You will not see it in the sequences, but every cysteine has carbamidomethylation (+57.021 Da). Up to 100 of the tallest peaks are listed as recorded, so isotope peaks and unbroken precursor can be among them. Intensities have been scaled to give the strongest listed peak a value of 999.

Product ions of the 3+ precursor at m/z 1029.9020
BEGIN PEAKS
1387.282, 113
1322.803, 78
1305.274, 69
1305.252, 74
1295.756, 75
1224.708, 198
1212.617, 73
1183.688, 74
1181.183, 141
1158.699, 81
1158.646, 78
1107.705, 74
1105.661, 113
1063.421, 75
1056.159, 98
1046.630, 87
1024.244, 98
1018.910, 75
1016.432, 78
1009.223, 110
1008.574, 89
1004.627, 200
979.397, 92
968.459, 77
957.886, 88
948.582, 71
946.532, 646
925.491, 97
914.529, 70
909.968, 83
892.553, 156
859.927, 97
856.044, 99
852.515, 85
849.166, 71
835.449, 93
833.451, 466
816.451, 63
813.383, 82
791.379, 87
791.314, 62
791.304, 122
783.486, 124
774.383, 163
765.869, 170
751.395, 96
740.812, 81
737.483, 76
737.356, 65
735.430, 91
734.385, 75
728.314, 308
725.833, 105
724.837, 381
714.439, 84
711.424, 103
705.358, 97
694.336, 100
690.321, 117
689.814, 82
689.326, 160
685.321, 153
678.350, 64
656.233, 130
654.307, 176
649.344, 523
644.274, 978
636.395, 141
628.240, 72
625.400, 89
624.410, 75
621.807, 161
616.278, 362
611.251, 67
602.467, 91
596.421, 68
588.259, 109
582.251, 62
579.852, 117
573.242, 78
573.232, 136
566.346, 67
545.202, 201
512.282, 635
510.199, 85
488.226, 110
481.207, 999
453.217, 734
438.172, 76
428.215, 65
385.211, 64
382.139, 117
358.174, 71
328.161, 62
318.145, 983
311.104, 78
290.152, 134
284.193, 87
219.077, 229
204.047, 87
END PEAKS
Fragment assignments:
512.282,y5
649.344,y6 +H
833.451,y8 +AI
946.532,y9 +L
1158.699,y11 +LV
579.852,y11 2+
636.395,y12 2+ +I
714.439,y14 2+ +GV
856.044,y17 2+ +AVL
1004.627,y20 2+ +IIA
219.077,b2 +AM[Oxidation]
318.145,b3 +V
481.207,b4 +Y
644.274,b5 +Y
791.314,b6 +M[Oxidation]
979.397,b8 +ST
816.451,y8-NH3
1046.630,y21-NH3 2+
1295.756,y25-NH3 2+
1016.432,b9-CH4SO
290.152,a3
453.217,a4
616.278,a5
1008.574,precursor-CH4SO 3+
1024.244,precursor-NH3 3+
311.104,internal YM[Oxidation]
Possible identities:
1. AM[Oxidation]VYYM[Oxidation]STTIIAAVLGVILVLAIHPGNPK (confidence 0.99)
Modified residues: oxidation on M2 and oxidation on M6
Precursor error: -2.3 ppm
Cleavages seen: 15 of 28
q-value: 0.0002
Order not shown by the fragments: A1-M2, S7-T8, I10-A12, A13-L15, G16-V17, L19-V20, A22-I23, P25-K29

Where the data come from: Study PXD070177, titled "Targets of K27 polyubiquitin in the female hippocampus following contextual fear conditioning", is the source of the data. Sample species: Rattus norvegicus. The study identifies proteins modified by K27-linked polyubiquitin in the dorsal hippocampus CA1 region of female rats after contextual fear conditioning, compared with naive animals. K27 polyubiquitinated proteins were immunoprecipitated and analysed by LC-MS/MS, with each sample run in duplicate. Sample conditions: strain: Sprague-Dawley; material: dorsal hippocampus CA1; extract: K27 polyubiquitin immunoprecipitation; sex: female. The proteins were cleaved with trypsin. Instrument used: Bruker Daltonics timsTOF series.